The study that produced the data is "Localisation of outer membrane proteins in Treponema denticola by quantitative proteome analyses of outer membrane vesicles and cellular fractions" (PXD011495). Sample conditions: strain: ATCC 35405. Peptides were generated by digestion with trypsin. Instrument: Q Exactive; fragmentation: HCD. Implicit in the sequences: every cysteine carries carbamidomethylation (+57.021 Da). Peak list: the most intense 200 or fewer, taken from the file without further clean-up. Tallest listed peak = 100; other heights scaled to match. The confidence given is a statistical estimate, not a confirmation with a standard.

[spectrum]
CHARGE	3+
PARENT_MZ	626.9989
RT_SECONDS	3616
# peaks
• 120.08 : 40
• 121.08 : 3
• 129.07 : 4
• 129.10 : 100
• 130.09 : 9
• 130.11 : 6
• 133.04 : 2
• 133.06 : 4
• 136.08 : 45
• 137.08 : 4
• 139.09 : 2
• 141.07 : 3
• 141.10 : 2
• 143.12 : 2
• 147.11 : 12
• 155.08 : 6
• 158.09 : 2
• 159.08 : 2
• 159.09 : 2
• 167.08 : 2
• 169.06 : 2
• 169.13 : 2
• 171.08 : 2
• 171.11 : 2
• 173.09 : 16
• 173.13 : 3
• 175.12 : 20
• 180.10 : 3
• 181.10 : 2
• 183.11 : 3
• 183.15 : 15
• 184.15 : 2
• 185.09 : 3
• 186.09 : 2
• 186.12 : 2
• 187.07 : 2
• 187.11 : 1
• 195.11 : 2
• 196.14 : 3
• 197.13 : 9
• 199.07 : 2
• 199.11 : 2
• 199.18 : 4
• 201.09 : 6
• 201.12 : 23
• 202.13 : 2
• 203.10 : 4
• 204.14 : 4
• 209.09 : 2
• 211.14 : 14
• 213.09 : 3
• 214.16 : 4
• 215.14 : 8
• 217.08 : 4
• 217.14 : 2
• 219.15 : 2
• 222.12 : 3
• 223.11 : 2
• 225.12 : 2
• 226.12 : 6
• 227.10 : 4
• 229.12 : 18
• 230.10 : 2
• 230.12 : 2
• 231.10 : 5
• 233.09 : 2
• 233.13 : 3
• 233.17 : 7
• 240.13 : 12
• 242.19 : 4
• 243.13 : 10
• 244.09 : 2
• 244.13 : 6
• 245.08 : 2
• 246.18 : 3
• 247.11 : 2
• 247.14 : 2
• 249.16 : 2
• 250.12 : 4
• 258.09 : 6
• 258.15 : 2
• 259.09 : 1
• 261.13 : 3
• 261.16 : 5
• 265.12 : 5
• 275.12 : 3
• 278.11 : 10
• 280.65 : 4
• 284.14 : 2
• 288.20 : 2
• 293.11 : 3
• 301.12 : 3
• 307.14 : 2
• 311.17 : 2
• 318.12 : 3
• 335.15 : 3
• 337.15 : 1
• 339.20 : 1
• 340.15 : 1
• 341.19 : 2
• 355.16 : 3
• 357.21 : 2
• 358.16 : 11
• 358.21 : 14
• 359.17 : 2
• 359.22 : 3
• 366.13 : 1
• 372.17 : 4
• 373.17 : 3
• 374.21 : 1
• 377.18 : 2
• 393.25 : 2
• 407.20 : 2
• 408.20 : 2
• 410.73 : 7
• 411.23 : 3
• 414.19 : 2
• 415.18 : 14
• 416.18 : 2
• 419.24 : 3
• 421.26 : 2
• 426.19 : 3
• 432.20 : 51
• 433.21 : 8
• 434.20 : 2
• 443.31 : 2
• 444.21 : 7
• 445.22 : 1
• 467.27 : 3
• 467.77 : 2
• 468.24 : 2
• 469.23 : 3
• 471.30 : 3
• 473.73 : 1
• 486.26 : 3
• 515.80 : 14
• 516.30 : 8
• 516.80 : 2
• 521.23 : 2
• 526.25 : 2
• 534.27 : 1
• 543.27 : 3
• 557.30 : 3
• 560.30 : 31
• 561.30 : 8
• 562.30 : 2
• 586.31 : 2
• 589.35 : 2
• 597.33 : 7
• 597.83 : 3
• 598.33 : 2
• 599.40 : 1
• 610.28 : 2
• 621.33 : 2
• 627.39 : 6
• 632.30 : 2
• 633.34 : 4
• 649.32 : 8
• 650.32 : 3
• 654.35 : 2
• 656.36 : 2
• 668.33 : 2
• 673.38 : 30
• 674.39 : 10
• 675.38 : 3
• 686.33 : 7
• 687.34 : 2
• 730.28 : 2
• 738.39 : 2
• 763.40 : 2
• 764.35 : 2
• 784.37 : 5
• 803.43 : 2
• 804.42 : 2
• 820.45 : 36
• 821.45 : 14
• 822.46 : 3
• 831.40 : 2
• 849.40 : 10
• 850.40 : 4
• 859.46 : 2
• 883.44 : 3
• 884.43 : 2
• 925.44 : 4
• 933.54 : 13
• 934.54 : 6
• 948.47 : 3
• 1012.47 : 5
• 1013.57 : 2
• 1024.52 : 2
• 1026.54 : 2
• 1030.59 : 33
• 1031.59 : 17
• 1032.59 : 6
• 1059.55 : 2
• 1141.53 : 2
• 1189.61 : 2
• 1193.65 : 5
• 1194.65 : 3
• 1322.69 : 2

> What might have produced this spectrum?
* AEKDLEYPLFIKPCR | confident

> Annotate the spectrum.
120.08: immonium F
121.08: immonium F isotope
133.04: immonium C(cam)
136.08: immonium Y
137.08: immonium Y isotope
158.09: y1-NH3
173.09: a2
175.12: y1
183.15: PL-CO internal
184.15: PL-CO internal isotope
201.09: b2
201.12: DL-CO internal
202.13: DL-CO internal isotope
211.14: PL internal
229.12: DL internal
230.10: PC-CO internal
230.12: DL internal isotope
233.13: YP-CO internal
233.17: LF-CO internal
240.13: EK-H2O internal
242.19: IK internal
244.13: KD internal
258.09: PC internal
258.15: EK internal
259.09: PC internal isotope
261.13: YP internal
261.16: LF internal
265.12: EY-CO internal
280.65: y4++
293.11: EY internal
311.17: b3-H2O
318.12: y2-NH3
335.15: y2
340.15: DLE-H2O internal
355.16: EKD-H2O internal
357.21: KDL internal
358.16: DLE internal
358.21: PLF internal
359.17: DLE internal isotope
359.22: PLF internal isotope
373.17: EKD internal
410.73: y6++
411.23: y6++ isotope
414.19: y3-H2O
415.18: y3-NH3
416.18: y3-NH3 isotope
426.19: b4-H2O
432.20: y3
433.21: y3 isotope
444.21: b4
445.22: b4 isotope
467.27: y7++
467.77: y7++ isotope
471.30: PLFI internal
473.73: b8++
486.26: EKDL internal
515.80: y8++
516.30: y8++ isotope
516.80: y8++ 2nd isotope
521.23: DLEY internal
543.27: y4-NH3
557.30: b5
560.30: y4
561.30: y4 isotope
562.30: y4 2nd isotope
597.33: y9++
597.83: y9++ isotope
656.36: y5-NH3
668.33: b6-H2O
673.38: y5
674.39: y5 isotope
675.38: y5 2nd isotope
686.33: b6
687.34: b6 isotope
803.43: y6-NH3
820.45: y6
821.45: y6 isotope
822.46: y6 2nd isotope
849.40: b7
850.40: b7 isotope
933.54: y7
934.54: y7 isotope
1013.57: y8-NH3
1030.59: y8
1031.59: y8 isotope
1032.59: y8 2nd isotope
1193.65: y9
1194.65: y9 isotope
1322.69: y10
Looks chimeric with: IEEVSYDIMR/2 at m/z 627.81, with b2 243.13, y3 419.24, y4 534.27, y6 784.37, y7 883.44